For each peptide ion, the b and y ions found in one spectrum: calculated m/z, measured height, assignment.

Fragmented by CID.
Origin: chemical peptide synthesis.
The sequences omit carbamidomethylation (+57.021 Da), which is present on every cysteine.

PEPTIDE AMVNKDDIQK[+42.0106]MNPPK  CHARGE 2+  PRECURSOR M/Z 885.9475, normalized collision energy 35
302.153	2	b3
341.218	64	y3
387.676	2	b7^2
416.196	6	b4
442.737	1	y7^2
444.218	3	b8^2
455.261	21	y4
499.279	1	y8^2
508.247	3	b9^2
544.291	6	b5
556.792	2	y9^2
586.302	75	y5
593.300	2	b10^2
658.820	4	b11^2
659.318	19	b6
678.353	22	y11^2
715.842	18	b12^2
735.375	47	y12^2
756.407	46	y6
764.368	8	b13^2
774.345	24	b7
784.909	44	y13^2
812.895	37	b14^2
850.429	21	y14^2
997.550	45	y8
1015.488	19	b9
1112.577	45	y9
1185.593	17	b10
1227.604	88	y10
1316.634	28	b11
1355.699	17	y11
1430.677	100	b12
1469.742	15	y12
1527.729	3	b13
1568.810	2	y13
1624.782	2	b14

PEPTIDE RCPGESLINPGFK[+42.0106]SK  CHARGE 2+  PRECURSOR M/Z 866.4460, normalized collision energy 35
317.139	3	b2
404.250	9	y3
471.213	1	b4
551.319	4	y4
591.290	2	b11^2
600.256	10	b5
608.340	5	y5
687.288	12	b6
705.393	68	y6
749.877	4	b13^2
788.395	1	y14^2
793.393	6	b14^2
800.372	11	b7
819.436	32	y7
913.456	47	b8
932.520	7	y8
1027.499	100	b9
1045.604	2	y9
1124.552	3	b10
1132.636	9	y10
1181.573	7	b11
1261.679	1	y11
1328.642	18	b12
1415.753	8	y13
1498.747	12	b13
1575.784	3	y14
1585.779	4	b14

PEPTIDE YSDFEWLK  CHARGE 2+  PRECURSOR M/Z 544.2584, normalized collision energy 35
251.103	27	b2
260.197	4	y2
366.130	8	b3
446.276	12	y3
513.198	4	b4
575.319	15	y4
642.241	5	b5
722.387	25	y5
828.320	4	b6
837.414	100	y6
924.446	39	y7
941.404	11	b7

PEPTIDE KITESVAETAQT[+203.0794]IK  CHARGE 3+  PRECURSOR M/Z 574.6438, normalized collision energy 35
236.642	2	b4^2
242.186	10	b2
260.197	21	y2
282.666	1	y3^2
329.692	31	b6^2
343.234	13	b3
346.695	7	y4^2
365.211	67	b7^2
382.213	12	y5^2
429.732	57	b8^2
432.737	14	y6^2
472.277	56	b4
480.256	95	b9^2
497.259	48	y7^2
515.774	55	b10^2
532.777	91	y8^2
559.309	27	b5
564.324	12	y3
579.804	6	b11^2
582.311	4	y9^2
625.827	8	y10^2
658.377	100	b6
690.349	3	y11^2
692.383	23	y4
729.414	51	b7
731.867	23	b12^2
740.872	11	y12^2
763.420	8	y5
788.409	12	b13^2
797.415	15	y13^2
858.457	42	b8
864.467	19	y6
959.504	11	b9
993.510	16	y7
1030.542	25	b10
1064.547	2	y8
1158.600	36	b11

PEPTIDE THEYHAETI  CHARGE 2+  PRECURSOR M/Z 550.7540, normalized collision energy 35
233.150	28	y2
239.114	19	b2
334.643	4	b5^2
368.156	11	b3
370.162	5	b6^2
433.229	4	y4
434.683	67	b7^2
485.207	100	b8^2
500.230	14	y8^2
531.220	5	b4
570.288	4	y5
668.279	18	b5
733.352	9	y6
739.316	18	b6
862.394	26	y7
868.358	46	b7
969.406	4	b8

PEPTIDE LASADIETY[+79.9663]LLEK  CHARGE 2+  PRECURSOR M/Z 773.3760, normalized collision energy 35
272.160	6	b3
276.155	11	y2
343.198	3	b4
389.239	16	y3
423.704	2	y6^2
458.225	26	b5
488.225	3	y7^2
502.324	23	y4
544.767	5	y8^2
571.309	36	b6
602.281	7	y9^2
637.799	8	y10^2
681.315	100	y11^2
700.351	18	b7
716.834	27	y12^2
745.353	62	y5
801.399	8	b8
846.401	91	y6
975.443	72	y7
1044.429	11	b9
1088.527	90	y8
1157.513	14	b10
1203.554	85	y9
1270.597	15	b11
1274.592	33	y10
1361.624	41	y11
1399.639	12	b12
1432.661	2	y12

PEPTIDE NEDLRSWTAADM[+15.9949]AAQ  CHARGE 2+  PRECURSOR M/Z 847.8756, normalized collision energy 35
289.151	3	y3
359.120	3	b3
436.186	8	y4
472.204	2	b4
551.213	21	y5
622.250	25	y6
628.305	23	b5
630.286	6	b11^2
668.819	3	y12^2
693.287	33	y7
703.804	11	b12^2
715.337	11	b6
726.333	5	y13^2
739.322	40	b13^2
774.841	100	b14^2
790.854	3	y14^2
794.335	38	y8
901.416	52	b7
980.414	7	y9
1002.464	52	b8
1067.446	14	y10
1073.501	61	b9
1144.538	75	b10
1223.547	9	y11
1259.565	20	b11
1336.631	4	y12
1406.600	14	b12
1451.658	4	y13
1477.638	19	b13
1548.675	27	b14

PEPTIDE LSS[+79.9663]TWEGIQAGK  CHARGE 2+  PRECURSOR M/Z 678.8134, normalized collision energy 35
201.123	3	b2
204.134	7	y2
275.171	25	y3
287.171	1	y6^2
368.122	6	b3
403.230	57	y4
444.732	22	y8^2
469.169	7	b4
495.256	2	y9^2
516.314	15	y5
573.336	100	y6
578.755	10	y10^2
622.271	26	y11^2
655.249	10	b5
702.378	56	y7
784.291	12	b6
841.313	1	b7
888.457	44	y8
954.397	9	b8
989.505	11	y9
1082.455	9	b9
1153.493	6	b10
1156.503	9	y10
1210.514	5	b11
1243.535	1	y11

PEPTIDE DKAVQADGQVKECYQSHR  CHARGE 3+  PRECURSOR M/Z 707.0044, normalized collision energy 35
244.129	4	b2
312.178	1	y2
315.166	5	b3
399.210	3	y3
414.235	7	b4
425.685	4	y6^2
490.206	2	y7^2
527.268	3	y4
542.293	3	b5
554.254	7	y8^2
603.788	3	y9^2
613.330	3	b6
635.325	3	b12^2
667.817	2	y10^2
690.332	6	y5
696.328	17	y11^2
728.357	9	b7
753.841	13	y12^2
789.360	33	y13^2
850.362	10	y6
853.389	47	y14^2
860.902	2	b15^2
902.923	71	y15^2
904.418	28	b16^2
913.437	2	b9
938.442	100	y16^2
972.947	7	b17^2
979.405	12	y7
1012.506	5	b10
1107.500	5	y8
1206.568	1	y9
1391.648	1	y11

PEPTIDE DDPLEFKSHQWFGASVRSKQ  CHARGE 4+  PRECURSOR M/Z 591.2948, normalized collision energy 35
416.735	5	y8^2
490.270	10	y9^2
529.912	20	b13^3
549.290	10	y14^3
553.591	5	b14^3
570.241	10	b5
582.602	5	b15^3
598.313	30	y15^3
599.280	10	b10^2
641.327	55	y16^3
647.339	5	y11^2
679.022	50	y17^3
739.368	100	b19^3
759.384	10	y13^2
832.464	10	y8

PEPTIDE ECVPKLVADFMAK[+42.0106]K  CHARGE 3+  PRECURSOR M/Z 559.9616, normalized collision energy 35
260.152	3	y4^2
290.081	3	b2
317.218	8	y2
333.686	10	y5^2
388.255	38	y3
389.149	9	b3
391.199	9	y6^2
413.728	5	b7^2
426.718	14	y7^2
476.252	3	y8^2
486.202	2	b4
506.760	4	b9^2
519.296	40	y4
532.794	6	y9^2
580.294	4	b10^2
596.842	4	y10^2
614.297	1	b5
645.368	100	y11^2
666.364	22	y5
681.333	2	b12^2
694.902	21	y12^2
766.386	6	b13^2
774.917	2	y13^2
781.391	22	y6
826.449	2	b7
852.428	15	y7